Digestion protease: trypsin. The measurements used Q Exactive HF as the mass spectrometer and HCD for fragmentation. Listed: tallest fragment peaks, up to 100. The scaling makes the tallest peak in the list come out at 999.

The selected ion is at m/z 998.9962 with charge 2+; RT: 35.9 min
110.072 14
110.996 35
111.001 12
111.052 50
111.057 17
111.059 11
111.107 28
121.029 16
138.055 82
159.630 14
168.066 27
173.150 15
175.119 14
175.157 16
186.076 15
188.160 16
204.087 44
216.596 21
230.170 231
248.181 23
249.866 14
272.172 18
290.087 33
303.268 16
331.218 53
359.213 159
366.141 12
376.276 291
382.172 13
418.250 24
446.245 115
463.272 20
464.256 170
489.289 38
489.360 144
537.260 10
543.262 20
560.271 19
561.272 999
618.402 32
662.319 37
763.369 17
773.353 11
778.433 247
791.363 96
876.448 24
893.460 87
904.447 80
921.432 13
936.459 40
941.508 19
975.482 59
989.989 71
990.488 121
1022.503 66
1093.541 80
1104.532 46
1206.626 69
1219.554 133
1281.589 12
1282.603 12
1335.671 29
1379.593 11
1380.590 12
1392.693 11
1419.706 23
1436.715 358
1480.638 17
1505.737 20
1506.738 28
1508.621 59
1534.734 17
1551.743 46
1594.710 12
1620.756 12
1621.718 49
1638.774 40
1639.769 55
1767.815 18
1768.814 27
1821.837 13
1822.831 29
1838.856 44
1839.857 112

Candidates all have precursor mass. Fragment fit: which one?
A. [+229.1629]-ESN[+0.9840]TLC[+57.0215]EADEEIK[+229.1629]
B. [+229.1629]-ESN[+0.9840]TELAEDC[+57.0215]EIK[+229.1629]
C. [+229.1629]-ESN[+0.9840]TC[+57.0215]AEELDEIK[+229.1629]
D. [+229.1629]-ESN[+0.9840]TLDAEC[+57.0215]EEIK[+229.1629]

Option B. Ion types: b and y; matched: 14 for A, 24 for B, 14 for C and 14 for D.

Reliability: confident
Ions assigned:
230.170 → intact tag
331.218 → a1
359.213 → b1
376.276 → y1
418.250 → a2
446.245 → b2
489.360 → y2
543.262 → b3-H2O
561.272 → b3
618.402 → y3
662.319 → b4
763.369 → a5
773.353 → b5-H2O
778.433 → y4
791.363 → b5
876.448 → a6
893.460 → y5
904.447 → b6
975.482 → b7
989.989 → prec-H2O 2+
990.488 → prec-NH3 2+
1022.503 → y6
1093.541 → y7
1104.532 → b8
1206.626 → y8
1219.554 → b9
1335.671 → y9
1379.593 → b10
1380.590 → b10 iso1
1436.715 → y10
1480.638 → a11
1508.621 → b11
1551.743 → y11
1620.756 → y12-H2O
1621.718 → b12
1638.774 → y12
1639.769 → y12 iso1